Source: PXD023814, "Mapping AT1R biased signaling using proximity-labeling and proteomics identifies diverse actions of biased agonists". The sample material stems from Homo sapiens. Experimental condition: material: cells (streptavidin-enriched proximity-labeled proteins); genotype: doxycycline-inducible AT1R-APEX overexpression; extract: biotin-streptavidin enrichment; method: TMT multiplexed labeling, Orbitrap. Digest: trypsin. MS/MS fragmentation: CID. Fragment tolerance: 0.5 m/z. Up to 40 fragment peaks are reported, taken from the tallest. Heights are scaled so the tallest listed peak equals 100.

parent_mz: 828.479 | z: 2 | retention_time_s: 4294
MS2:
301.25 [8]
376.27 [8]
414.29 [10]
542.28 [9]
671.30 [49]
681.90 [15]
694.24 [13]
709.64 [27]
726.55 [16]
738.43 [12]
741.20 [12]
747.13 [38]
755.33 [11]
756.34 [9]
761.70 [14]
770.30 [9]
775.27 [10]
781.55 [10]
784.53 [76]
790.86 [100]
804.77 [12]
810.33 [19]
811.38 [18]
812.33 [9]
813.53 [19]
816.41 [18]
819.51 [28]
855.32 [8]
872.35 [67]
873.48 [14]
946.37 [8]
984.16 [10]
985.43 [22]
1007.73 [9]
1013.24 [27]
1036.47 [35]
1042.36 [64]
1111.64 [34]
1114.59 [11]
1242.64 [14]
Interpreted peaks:
y6: 775.27
y7: 872.35
y8: 985.43
y9: 1114.59
y10: 1242.64
b1: 301.25
b2: 414.29
b3: 542.28
b4: 671.30
b5: 784.53
y7-NH3: 855.32
prec-H2O++: 819.51
y7 isotope: 873.48
Best hit: (tmt)-AIQEIPPGIFWR
ID confidence: 99%
Could also be: nothing close
Molecular formula: C77[13C]4H123N18[15N]O18
Intensity explained: 36%
Bond coverage: 6 of 11
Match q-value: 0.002
Source protein: Teneurin-3 (TENM3, Q9P273)
Residues: 394-405
Species: Homo sapiens
Residues whose order the peaks leave open: P7-R12